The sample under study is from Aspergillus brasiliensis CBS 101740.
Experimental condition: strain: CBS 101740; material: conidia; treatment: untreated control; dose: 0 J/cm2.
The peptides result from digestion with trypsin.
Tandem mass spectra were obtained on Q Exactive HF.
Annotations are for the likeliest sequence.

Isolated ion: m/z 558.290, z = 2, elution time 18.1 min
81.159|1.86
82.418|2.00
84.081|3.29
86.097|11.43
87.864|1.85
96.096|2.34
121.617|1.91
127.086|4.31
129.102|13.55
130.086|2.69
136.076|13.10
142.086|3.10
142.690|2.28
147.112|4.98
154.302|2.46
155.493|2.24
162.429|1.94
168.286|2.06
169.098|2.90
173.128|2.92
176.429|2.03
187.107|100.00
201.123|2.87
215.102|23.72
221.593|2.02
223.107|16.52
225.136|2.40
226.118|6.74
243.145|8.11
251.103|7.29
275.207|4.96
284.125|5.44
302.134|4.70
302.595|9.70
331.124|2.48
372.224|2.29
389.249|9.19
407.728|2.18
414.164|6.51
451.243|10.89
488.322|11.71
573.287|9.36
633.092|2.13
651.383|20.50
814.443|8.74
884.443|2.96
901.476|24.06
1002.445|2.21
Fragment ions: imm. K-17 84.08; y1-18 129.10; y1-17 130.09; imm. Y 136.08; y1 147.11; a2 187.11; b2 215.10; SY-28 internal 223.11; NK internal 243.15; SY internal 251.10; y2 275.21; b3-18 284.13; b3 302.13; y3-17 372.22; y3 389.25; y6(2+) 407.73; SYY internal 414.16; y7(2+) 451.24; y4 488.32; y5 651.38; y6 814.44; y7-17 884.44; y7 901.48
Match: DVSYYVNKK, very strong, 99%
Modifications: none
Chemical formula: C51H78N12O16
Matched intensity: 78%
Organism: Aspergillus brasiliensis
Observed mass: 1114.565 Da